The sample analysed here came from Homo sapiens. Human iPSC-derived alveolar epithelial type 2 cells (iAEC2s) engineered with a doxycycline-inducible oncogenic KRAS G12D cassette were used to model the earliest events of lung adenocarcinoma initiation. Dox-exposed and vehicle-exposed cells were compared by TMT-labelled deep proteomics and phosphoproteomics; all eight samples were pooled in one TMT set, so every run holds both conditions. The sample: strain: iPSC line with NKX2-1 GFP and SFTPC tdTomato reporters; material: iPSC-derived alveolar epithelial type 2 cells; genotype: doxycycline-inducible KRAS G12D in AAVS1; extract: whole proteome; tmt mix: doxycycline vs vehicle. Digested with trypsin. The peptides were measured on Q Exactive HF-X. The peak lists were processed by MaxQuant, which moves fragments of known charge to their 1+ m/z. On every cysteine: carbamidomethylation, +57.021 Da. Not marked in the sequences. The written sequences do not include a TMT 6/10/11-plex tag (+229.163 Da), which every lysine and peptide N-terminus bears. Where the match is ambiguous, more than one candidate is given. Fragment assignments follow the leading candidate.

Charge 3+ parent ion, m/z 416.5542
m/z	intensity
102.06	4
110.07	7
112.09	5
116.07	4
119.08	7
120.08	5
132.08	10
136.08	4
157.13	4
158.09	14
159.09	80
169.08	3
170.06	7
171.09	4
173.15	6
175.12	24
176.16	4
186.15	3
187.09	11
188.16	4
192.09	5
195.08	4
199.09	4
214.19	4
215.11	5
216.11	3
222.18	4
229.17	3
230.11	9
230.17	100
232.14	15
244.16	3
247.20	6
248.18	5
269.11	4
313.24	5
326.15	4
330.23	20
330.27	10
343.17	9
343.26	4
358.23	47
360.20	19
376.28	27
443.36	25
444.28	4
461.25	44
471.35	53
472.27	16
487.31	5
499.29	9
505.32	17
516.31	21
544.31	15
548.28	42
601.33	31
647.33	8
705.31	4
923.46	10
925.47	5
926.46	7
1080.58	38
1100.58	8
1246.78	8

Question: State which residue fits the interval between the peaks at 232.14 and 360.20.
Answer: Observed difference: 128.06. Matching residue: glutamine (Q). Residue mass: 128.06.

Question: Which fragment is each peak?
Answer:
ion	m/z
y1	175.12
y2	232.14
y3	360.20
y4	461.25
y5	647.33
b1	358.23
b2	544.31
b3	601.33
y1-NH3	158.09
y2-NH3	215.11
y3-NH3	343.17
a1	330.23
a2	516.31
Imm-R-NH3	112.09
Imm-W	159.09
tag ion	230.17

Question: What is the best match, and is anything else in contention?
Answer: QWGWTQGR (99%)

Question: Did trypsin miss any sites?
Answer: None present.